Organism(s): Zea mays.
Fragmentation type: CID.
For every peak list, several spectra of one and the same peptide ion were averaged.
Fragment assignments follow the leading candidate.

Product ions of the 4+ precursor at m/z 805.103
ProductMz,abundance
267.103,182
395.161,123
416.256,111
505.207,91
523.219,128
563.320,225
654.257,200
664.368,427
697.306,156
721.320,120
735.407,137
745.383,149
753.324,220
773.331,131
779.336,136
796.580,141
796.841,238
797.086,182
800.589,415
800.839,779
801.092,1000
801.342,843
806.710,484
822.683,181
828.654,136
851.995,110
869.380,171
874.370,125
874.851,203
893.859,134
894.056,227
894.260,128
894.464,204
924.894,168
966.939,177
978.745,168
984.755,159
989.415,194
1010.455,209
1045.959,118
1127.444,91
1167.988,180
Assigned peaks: [(416.26, "y4"), (563.32, "y5 +F"), (664.37, "y6 +T"), (735.41, "y7 +A"), (874.37, "y15++"), (924.89, "y16++ +T"), (989.42, "y17++ +E"), (1045.96, "y18++ +L"), (721.32, "y19+++ +A"), (267.10, "b2 +EH"), (395.16, "b3 +Q"), (523.22, "b4 +Q"), (654.26, "b5 +M"), (753.32, "b6 +V"), (1127.44, "b10"), (852.00, "b22+++"), (796.84, "y14-H2O++"), (505.21, "b4-H2O"), (800.59, "p-H2O++++"), (800.84, "p-NH3++++"), (801.09, "p-NH3++++ isotope"), (801.34, "p-NH3++++ 2nd isotope")]
First choice: EHQQMVMGDALETHEYHDGC(cam)NATFVAAR
Estimated confidence: secure, 99%
PTMs: carbamidomethylation on C20
Molecular formula: C134H201N41O46S3
Monoisotopic mass: 3216.3812 Da
Cleavages seen: 14 of 27